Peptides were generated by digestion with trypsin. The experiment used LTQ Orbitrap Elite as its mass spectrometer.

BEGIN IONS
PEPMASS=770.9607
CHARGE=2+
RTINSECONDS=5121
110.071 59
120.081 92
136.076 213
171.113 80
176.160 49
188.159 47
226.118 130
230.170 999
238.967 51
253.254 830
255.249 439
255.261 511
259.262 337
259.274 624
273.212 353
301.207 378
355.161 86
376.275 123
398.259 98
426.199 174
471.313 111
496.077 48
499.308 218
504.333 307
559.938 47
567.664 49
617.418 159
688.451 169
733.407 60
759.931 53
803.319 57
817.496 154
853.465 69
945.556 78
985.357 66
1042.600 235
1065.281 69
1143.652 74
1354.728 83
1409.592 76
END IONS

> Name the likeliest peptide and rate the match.
  (tmt)-APTPQEAIQK(tmt), high, 99%

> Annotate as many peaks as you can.
cleaved tag = 230.170, a1 = 273.212, b1 = 301.207, internal PQE = 355.161, y1 = 376.275, b2 = 398.259, internal PQEA = 426.199, a3 = 471.313, b3 = 499.308, y2 = 504.333, y3 = 617.418, y4 = 688.451, y5 = 817.496, b6 = 853.465, y6 = 945.556, y7 = 1042.600, y8 = 1143.652

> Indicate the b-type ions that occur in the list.
b1, b2, b3 and b6.